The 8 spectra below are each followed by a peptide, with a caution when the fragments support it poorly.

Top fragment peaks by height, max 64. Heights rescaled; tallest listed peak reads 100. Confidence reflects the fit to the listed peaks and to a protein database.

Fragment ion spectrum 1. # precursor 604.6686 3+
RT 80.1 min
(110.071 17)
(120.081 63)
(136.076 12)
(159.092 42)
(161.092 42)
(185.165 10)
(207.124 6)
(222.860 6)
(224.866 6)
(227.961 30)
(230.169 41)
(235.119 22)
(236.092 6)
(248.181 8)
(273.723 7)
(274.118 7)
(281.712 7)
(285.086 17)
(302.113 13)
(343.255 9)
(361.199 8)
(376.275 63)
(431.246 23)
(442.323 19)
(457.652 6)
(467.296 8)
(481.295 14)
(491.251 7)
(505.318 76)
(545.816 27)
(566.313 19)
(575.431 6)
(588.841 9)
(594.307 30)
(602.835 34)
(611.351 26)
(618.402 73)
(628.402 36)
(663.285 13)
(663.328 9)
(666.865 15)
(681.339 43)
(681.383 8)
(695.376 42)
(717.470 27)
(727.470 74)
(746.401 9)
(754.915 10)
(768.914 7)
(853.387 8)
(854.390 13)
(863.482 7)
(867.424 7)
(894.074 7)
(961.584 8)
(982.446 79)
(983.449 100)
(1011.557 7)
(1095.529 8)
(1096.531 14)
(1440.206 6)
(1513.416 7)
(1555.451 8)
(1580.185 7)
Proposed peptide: [+229.1629]-SNYSWDIVIEK[+229.1629] [near certain, 99%]
What each peak is: 982.446 b6 | 505.318 y2 | 618.402 y3 | 376.275 y1 | 681.339 b4 | 159.092 immonium W | 230.169 tag ion | 594.307 b3 | 717.470 y4 | 431.246 b2 | 566.313 a3 | 136.076 immonium Y | 663.328 b4-H2O | 1095.529 b7 | 867.424 b5

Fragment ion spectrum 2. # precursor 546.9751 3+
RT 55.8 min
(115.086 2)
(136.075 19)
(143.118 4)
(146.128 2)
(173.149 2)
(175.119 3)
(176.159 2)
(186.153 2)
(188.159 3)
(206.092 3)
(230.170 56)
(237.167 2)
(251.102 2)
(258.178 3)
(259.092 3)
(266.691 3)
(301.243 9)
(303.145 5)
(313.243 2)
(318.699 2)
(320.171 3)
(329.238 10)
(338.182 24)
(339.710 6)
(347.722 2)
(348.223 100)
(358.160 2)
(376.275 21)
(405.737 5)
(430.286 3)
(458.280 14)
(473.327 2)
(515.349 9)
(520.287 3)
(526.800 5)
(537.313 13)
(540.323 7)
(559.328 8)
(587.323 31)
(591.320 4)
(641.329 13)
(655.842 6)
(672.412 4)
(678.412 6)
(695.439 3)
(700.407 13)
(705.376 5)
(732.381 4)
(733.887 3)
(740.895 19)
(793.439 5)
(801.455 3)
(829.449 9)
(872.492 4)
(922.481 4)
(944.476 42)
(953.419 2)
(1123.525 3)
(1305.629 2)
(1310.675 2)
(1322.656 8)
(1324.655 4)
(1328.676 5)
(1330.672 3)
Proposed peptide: [+229.1629]-VEELEDYRK[+229.1629] [near certain, 99%]
What each peak is: 348.223 y3^2 | 230.170 tag ion | 944.476 b6 | 587.323 b3 | 376.275 y1 | 136.075 immonium Y | 458.280 b2 | 700.407 b4 | 329.238 b1 | 829.449 b5 | 301.243 a1 | 515.349 y2-NH3 | 559.328 a3 | 678.412 y3-NH3 | 339.710 y3-NH3^2 | 655.842 y8^2 | 793.439 y4-NH3 | 405.737 y4^2 | 526.800 y6^2 | 922.481 y5-NH3 | 672.412 a4 | 591.320 y7^2 | 320.171 YR internal | 695.439 y3 | 430.286 a2 | 258.178 y2-NH3^2 | 801.455 a5 | 266.691 y2^2 | 259.092 EE internal | 1310.675 y8 | 358.160 LED internal

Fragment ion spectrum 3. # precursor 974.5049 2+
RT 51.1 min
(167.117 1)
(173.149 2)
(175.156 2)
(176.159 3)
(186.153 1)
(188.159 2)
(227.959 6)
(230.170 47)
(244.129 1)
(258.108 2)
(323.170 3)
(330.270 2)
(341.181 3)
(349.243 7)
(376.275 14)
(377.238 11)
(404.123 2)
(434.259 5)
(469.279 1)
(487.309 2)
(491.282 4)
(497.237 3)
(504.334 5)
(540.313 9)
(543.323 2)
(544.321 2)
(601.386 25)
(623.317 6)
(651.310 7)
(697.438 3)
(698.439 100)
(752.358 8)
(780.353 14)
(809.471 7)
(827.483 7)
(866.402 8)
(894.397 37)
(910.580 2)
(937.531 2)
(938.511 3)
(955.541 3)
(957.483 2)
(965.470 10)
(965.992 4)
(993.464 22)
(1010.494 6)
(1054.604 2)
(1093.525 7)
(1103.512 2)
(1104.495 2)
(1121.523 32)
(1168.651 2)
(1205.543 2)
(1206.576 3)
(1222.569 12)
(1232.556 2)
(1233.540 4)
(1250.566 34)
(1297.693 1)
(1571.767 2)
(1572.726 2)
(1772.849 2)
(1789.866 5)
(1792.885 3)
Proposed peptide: [+229.1629]-FGGC[+57.0215]ENVQEPPQK[+229.1629] [near certain, 99%]
What each peak is: 698.439 y4 | 230.170 tag ion | 894.397 b6 | 1250.566 b9 | 1121.523 b8 | 601.386 y3 | 993.464 b7 | 376.275 y1 | 780.353 b5 | 1222.569 a9 | 377.238 b1 | 965.470 a7 | 866.402 a6 | 752.358 a5 | 651.310 b4 | 1093.525 a8 | 827.483 y5 | 349.243 a1 | 809.471 y5-H2O | 623.317 a4 | 504.334 y2 | 434.259 b2 | 491.282 b3 | 965.992 precursor-NH3^2 | 1233.540 b9-NH3 | 955.541 y6 | 323.170 PPQ internal | 938.511 y6-NH3 | 937.531 y6-H2O | 487.309 y2-NH3 | 1232.556 b9-H2O | 258.108 QE internal | 1104.495 b8-NH3 | 1168.651 y8 | 1054.604 y7 | 1571.767 y12 | 1572.726 b12 | 404.123 C[+57.0215]EN internal | 1103.512 b8-H2O | 1297.693 y9

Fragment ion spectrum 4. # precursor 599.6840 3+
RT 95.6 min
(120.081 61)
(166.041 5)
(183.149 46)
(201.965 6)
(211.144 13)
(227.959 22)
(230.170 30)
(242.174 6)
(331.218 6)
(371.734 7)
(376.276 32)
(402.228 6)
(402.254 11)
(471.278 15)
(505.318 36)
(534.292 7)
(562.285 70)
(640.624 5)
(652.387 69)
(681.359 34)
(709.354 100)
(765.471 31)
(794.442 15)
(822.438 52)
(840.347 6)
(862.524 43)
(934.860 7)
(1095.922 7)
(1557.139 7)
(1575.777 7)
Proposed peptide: [+229.1629]-TAC[+57.0215]FLIPLFEK[+229.1629] [near certain, 99%]
What each peak is: 709.354 b4 | 562.285 b3 | 652.387 y3 | 120.081 immonium F | 822.438 b5 | 183.149 IP-CO internal | 862.524 y5 | 505.318 y2 | 681.359 a4 | 376.276 y1 | 765.471 y4 | 230.170 tag ion | 794.442 a5 | 211.144 IP internal | 402.254 b2 | 534.292 a3 | 331.218 b1

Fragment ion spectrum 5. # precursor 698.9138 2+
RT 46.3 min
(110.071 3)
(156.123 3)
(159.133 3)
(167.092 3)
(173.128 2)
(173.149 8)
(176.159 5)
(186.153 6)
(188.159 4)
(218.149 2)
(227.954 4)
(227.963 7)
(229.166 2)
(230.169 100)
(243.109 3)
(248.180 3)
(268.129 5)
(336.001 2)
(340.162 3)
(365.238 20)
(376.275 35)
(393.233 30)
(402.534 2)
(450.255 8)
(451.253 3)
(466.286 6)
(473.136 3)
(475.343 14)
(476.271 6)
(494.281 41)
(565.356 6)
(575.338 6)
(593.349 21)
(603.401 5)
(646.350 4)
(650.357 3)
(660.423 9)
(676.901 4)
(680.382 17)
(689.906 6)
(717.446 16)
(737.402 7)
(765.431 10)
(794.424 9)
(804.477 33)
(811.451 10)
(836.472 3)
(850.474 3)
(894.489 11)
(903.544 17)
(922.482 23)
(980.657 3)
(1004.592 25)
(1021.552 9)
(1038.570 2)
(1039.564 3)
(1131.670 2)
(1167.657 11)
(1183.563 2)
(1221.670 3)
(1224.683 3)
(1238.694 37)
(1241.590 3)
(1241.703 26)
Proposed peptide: [+229.1629]-YTVSGGQVK[+229.1629] [near certain, 99%]
What each peak is: 230.169 tag ion | 494.281 b2 | 376.275 y1 | 804.477 y6 | 393.233 b1 | 1004.592 y8 | 922.482 b7 | 593.349 b3 | 365.238 a1 | 903.544 y7 | 680.382 b4 | 717.446 y5 | 475.343 y2 | 894.489 a7 | 660.423 y4 | 794.424 b6 | 1021.552 b8 | 737.402 b5 | 466.286 a2 | 565.356 a3 | 689.906 precursor-H2O^2 | 575.338 b3-H2O | 476.271 b2-H2O | 603.401 y3 | 243.109 GGQ internal

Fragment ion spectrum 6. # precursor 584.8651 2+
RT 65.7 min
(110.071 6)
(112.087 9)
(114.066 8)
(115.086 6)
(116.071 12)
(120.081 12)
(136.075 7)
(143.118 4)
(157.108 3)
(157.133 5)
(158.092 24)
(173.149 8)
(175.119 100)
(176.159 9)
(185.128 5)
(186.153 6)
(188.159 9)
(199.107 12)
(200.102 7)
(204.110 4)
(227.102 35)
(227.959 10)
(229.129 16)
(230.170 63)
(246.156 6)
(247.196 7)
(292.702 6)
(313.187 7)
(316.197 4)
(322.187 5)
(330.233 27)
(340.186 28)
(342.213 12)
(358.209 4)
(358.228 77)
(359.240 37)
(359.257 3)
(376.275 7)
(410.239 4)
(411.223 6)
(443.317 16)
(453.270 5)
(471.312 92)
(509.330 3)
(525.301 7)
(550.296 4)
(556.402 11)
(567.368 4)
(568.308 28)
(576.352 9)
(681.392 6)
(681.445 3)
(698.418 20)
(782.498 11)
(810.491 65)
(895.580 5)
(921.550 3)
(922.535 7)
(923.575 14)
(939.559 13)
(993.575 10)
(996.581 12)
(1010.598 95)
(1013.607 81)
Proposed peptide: [+229.1629]-QLLPELAR [near certain, 99%]
What each peak is: 175.119 y1 | 471.312 b2 | 358.228 b1 | 810.491 b5 | 230.170 tag ion | 359.240 y3 | 227.102 PE internal | 568.308 y5-NH3 | 340.186 LPE internal | 330.233 a1 | 158.092 y1-NH3 | 698.418 y6 | 443.317 a2 | 229.129 y2-NH3 | 923.575 b6 | 199.107 PE-CO internal | 342.213 y3-NH3 | 556.402 a3 | 782.498 a5 | 112.087 immonium R-NH3 | 576.352 precursor-NH3^2 | 411.223 PELA internal | 246.156 y2 | 681.392 y6-NH3 | 185.128 LA internal | 895.580 a6 | 453.270 LLPE internal | 157.133 LA-CO internal | 567.368 b3-NH3 | 681.445 b4 | 157.108 y1-H2O

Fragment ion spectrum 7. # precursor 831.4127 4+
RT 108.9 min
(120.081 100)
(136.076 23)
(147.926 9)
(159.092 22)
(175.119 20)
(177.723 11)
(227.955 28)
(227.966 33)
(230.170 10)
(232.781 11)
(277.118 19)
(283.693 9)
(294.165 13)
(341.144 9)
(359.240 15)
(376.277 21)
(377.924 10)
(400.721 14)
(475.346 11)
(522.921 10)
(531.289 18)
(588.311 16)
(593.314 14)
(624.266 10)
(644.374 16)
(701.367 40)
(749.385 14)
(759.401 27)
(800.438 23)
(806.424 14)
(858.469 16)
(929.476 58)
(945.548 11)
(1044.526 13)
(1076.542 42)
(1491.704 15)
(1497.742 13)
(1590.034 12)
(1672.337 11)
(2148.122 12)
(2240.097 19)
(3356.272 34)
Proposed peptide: [+229.1629]-EVENVEFVFEVMGSPGEGIDAVDLGDALR [very likely, 90%]
What each peak is: 120.081 immonium F | 929.476 b6 | 1076.542 b7 | 701.367 b4 | 759.401 y7 | 800.438 b5 | 175.119 y1 | 277.118 EF internal | 531.289 y5 | 858.469 y8 | 644.374 y6 | 359.240 y3 | 749.385 y15^2 | 1497.742 y15 | 1044.526 y10 | 230.170 tag ion | 341.144 PGEG internal

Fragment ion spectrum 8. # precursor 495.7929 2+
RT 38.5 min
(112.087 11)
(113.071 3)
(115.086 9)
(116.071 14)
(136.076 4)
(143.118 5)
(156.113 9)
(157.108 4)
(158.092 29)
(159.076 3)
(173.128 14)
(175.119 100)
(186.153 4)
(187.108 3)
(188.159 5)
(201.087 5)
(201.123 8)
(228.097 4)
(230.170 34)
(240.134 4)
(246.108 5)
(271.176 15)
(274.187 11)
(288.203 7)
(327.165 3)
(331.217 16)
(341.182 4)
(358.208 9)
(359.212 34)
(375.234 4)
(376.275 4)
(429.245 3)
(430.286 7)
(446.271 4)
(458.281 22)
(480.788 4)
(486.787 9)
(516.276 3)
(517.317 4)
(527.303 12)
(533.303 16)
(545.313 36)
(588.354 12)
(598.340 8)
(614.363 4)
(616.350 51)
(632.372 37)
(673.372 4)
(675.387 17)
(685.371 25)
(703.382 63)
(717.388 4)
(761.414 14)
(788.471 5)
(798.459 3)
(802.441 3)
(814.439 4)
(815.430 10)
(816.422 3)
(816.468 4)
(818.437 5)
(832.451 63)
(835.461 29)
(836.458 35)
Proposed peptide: [+229.1629]-EVSASLR [toss-up, 60%]; alternatively [+229.1629]-EVSASIR [toss-up, 40%]
What each peak is for the first candidate: 175.119 y1 | 703.382 b5 | 616.350 b4 | 632.372 y6 | 545.313 b3 | 230.170 tag ion | 359.212 b1 | 158.092 y1-NH3 | 685.371 b5-H2O | 458.281 b2 | 675.387 a5 | 533.303 y5 | 331.217 a1 | 271.176 y2-NH3 | 173.128 SL-CO internal | 588.354 a4 | 527.303 b3-H2O | 112.087 immonium R-NH3 | 358.208 y3-NH3 | 486.787 precursor-H2O^2 | 201.123 SL internal | 598.340 b4-H2O | 288.203 y2 | 430.286 a2 | 788.471 a6 | 246.108 SAS internal | 446.271 y4 | 375.234 y3 | 614.363 y6-H2O | 157.108 y1-H2O | 228.097 SAS-H2O internal | 816.468 b6 | 517.317 a3 | 187.108 VS internal | 429.245 y4-NH3 | 798.459 b6-H2O | 516.276 y5-NH3 | 159.076 SA internal

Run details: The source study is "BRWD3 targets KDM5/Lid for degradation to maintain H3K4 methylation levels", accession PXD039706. Species sampled: Drosophila melanogaster. The sample: material: embryos; time: 18-24 h after egg laying; extract: anti-HA immunoprecipitation; mixed conditions: BRWD3-HA IP and Oregon-R control IP, 3 replicates each. Digest: trypsin. Instrument: Orbitrap Fusion; fragmentation: HCD.